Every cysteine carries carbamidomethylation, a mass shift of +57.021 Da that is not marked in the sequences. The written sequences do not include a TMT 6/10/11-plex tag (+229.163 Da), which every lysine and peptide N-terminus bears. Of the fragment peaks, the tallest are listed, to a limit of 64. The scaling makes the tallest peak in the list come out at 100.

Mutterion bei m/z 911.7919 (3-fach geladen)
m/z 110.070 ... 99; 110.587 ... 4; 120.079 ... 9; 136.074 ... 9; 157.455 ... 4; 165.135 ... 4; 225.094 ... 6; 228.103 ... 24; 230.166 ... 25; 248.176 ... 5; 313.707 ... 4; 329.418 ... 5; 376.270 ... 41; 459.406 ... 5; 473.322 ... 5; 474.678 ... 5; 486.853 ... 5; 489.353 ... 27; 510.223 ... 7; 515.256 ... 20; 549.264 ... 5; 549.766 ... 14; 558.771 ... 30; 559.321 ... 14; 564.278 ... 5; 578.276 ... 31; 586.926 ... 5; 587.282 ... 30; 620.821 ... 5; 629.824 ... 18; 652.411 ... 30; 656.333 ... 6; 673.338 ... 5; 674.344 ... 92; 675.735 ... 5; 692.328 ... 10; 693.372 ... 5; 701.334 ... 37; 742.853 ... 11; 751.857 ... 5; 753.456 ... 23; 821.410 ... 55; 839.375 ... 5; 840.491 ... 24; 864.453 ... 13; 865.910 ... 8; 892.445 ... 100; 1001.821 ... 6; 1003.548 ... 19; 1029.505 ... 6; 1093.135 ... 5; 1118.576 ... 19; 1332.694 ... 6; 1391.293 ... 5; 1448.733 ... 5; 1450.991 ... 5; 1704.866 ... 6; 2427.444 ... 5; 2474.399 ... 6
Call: SLEDFAHSGIDTIDYSTYLK - confident, 99%
PTMs: only the fixed ones
Elemental formula: C118[13C]8H191N25[15N]2O40
Mass error: -15.1 ppm
Cleavages seen: 16 of 19
Protein's organism: Mus musculus
Order taken from the database: S1-E3, I10-D11
Peak labels: 110.070 = imm H; 120.079 = imm F; 136.074 = imm Y; 225.094 = internal-HS; 230.166 = intact tag; 376.270 = y1; 489.353 = y2; 515.256 = b7++; 549.766 = b8-H2O++; 558.771 = b8++; 559.321 = b3; 578.276 = b9-H2O++; 587.282 = b9++; 652.411 = y3; 656.333 = b4-H2O; 674.344 = b4; 692.328 = b11-H2O++; 701.334 = b11++; 742.853 = b12-H2O++; 751.857 = b12++; 753.456 = y4; 821.410 = b5; 840.491 = y5; 864.453 = a6; 865.910 = b14++; 892.445 = b6; 1003.548 = y6; 1029.505 = b7; 1118.576 = y7; 1332.694 = y9; 1704.866 = y13

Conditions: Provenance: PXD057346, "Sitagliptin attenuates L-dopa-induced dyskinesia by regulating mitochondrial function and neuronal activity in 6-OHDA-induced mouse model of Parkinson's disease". Sample origin: Mus musculus. Conditions of this sample: run type: fraction series; material: striatum; mixed conditions: vehicle + L-dopa and sitagliptin + L-dopa; fraction: fraction 09. The peptides come from proteins digested with trypsin. The fragmentation method was HCD, and the measurements were made on Orbitrap Exploris 240.